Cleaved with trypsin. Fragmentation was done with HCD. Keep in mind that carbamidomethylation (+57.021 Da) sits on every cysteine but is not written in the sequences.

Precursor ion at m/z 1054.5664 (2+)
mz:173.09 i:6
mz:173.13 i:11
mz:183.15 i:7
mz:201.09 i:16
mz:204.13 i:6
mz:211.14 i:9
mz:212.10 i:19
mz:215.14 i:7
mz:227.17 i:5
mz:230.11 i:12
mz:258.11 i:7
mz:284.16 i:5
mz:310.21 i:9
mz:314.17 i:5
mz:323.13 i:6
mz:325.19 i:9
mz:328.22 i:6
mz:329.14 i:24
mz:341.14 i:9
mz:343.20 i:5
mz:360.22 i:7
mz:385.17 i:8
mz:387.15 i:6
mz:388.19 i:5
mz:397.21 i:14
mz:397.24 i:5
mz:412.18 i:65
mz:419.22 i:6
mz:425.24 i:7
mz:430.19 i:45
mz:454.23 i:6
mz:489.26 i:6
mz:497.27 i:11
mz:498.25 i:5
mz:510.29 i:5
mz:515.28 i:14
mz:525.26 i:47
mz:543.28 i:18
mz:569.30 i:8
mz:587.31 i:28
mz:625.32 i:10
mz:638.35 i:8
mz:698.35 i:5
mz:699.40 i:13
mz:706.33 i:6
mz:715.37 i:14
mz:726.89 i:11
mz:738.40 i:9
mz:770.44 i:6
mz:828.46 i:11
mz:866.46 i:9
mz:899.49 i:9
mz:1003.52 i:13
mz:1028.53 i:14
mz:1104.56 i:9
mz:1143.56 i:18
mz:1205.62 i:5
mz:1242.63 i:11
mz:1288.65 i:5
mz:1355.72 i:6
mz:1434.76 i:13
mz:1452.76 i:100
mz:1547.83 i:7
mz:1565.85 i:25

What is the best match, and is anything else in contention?
AEQTILPLVDEALQHTTTK
Est. probability: 99%
Not ruled out: -

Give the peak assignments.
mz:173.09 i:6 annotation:a2
mz:173.13 i:11 annotation:unknown
mz:183.15 i:7 annotation:internal-LP-CO
mz:201.09 i:16 annotation:b2
mz:204.13 i:6 annotation:unknown
mz:211.14 i:9 annotation:internal-LP
mz:212.10 i:19 annotation:internal-QT-H2O
mz:215.14 i:7 annotation:internal-TI
mz:227.17 i:5 annotation:internal-IL
mz:230.11 i:12 annotation:internal-QT
mz:258.11 i:7 annotation:internal-EQ
mz:284.16 i:5 annotation:unknown
mz:310.21 i:9 annotation:internal-PLV
mz:314.17 i:5 annotation:internal-EAL
mz:323.13 i:6 annotation:unknown
mz:325.19 i:9 annotation:internal-QTI-H2O
mz:328.22 i:6 annotation:internal-TIL
mz:329.14 i:24 annotation:b3
mz:341.14 i:9 annotation:unknown
mz:343.20 i:5 annotation:internal-QTI
mz:360.22 i:7 annotation:unknown
mz:385.17 i:8 annotation:unknown
mz:387.15 i:6 annotation:unknown
mz:388.19 i:5 annotation:unknown
mz:397.21 i:14 annotation:unknown
mz:397.24 i:5 annotation:unknown
mz:412.18 i:65 annotation:b4-H2O
mz:419.22 i:6 annotation:unknown
mz:425.24 i:7 annotation:internal-PLVD
mz:430.19 i:45 annotation:b4
mz:454.23 i:6 annotation:unknown
mz:489.26 i:6 annotation:unknown
mz:497.27 i:11 annotation:unknown
mz:498.25 i:5 annotation:unknown
mz:510.29 i:5 annotation:unknown
mz:515.28 i:14 annotation:a5
mz:525.26 i:47 annotation:b5-H2O
mz:543.28 i:18 annotation:b5
mz:569.30 i:8 annotation:y5-H2O
mz:587.31 i:28 annotation:y5
mz:625.32 i:10 annotation:internal-PLVDEA
mz:638.35 i:8 annotation:b6-H2O
mz:698.35 i:5 annotation:y6-NH3
mz:699.40 i:13 annotation:unknown
mz:706.33 i:6 annotation:unknown
mz:715.37 i:14 annotation:y6
mz:726.89 i:11 annotation:y13²⁺
mz:738.40 i:9 annotation:unknown
mz:770.44 i:6 annotation:unknown
mz:828.46 i:11 annotation:y7
mz:866.46 i:9 annotation:unknown
mz:899.49 i:9 annotation:y8
mz:1003.52 i:13 annotation:unknown
mz:1028.53 i:14 annotation:y9
mz:1104.56 i:9 annotation:unknown
mz:1143.56 i:18 annotation:y10
mz:1205.62 i:5 annotation:unknown
mz:1242.63 i:11 annotation:y11
mz:1288.65 i:5 annotation:unknown
mz:1355.72 i:6 annotation:y12
mz:1434.76 i:13 annotation:y13-H2O
mz:1452.76 i:100 annotation:y13
mz:1547.83 i:7 annotation:y14-H2O
mz:1565.85 i:25 annotation:y14